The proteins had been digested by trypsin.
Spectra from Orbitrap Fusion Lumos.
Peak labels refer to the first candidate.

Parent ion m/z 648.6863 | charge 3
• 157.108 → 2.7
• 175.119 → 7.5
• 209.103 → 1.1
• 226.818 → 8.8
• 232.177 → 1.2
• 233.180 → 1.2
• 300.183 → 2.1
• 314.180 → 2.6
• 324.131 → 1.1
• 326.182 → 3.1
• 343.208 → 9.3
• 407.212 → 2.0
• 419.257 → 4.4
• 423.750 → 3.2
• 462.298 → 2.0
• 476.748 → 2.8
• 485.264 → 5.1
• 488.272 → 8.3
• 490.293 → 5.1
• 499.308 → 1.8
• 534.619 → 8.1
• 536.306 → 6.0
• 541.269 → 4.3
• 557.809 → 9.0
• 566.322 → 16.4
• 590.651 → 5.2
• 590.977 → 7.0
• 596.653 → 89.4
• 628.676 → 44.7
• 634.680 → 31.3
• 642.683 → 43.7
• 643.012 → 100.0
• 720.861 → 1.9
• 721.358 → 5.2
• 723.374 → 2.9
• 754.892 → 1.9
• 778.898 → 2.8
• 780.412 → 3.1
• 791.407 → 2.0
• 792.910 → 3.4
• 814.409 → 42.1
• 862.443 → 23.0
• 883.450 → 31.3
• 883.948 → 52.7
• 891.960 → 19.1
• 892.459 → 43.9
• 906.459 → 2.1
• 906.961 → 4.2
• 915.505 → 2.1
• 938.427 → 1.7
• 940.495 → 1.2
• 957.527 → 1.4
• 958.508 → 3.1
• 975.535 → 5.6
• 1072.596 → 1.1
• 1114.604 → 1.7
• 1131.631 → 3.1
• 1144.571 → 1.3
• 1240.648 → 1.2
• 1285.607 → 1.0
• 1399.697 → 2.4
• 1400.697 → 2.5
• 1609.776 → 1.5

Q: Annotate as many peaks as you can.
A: {"175.119": "y1 +R", "343.208": "y3 +PA", "499.308": "y4 +R", "423.750": "y7^2 +IAY", "975.535": "y8 +E", "488.272": "y8^2", "1131.631": "y9 +R", "566.322": "y9^2", "419.257": "b1 +[TMTpro]-N", "490.293": "b2 +A", "314.180": "b3^2 +H", "407.212": "b5^2 +AD", "485.264": "b6^2 +R", "723.374": "b10^2", "157.108": "y1-18", "326.182": "y3-17", "957.527": "y8-18", "958.508": "y8-17", "1114.604": "y9-17", "557.809": "y9-17^2", "754.892": "y13-17^2", "476.748": "b6-17^2", "541.269": "b7-17^2", "792.910": "b11-17^2", "462.298": "a2", "642.683": "parent-18^3", "643.012": "parent-17^3", "324.131": "HAD internal"}

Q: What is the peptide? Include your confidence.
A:
  [TMTpro]-NAHADREIAYRPAR	very high, 99%

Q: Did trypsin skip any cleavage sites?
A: 1 altogether: after R6.

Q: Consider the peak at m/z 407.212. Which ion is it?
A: It is b5^2 at m/z 407.212: the first 5 residues (NAHAD), charge 2+.

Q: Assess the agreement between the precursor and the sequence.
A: The computed m/z is 648.6876; the error is therefore -2.0 ppm.

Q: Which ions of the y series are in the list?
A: y1, y3, y4, y7, y8 and y9.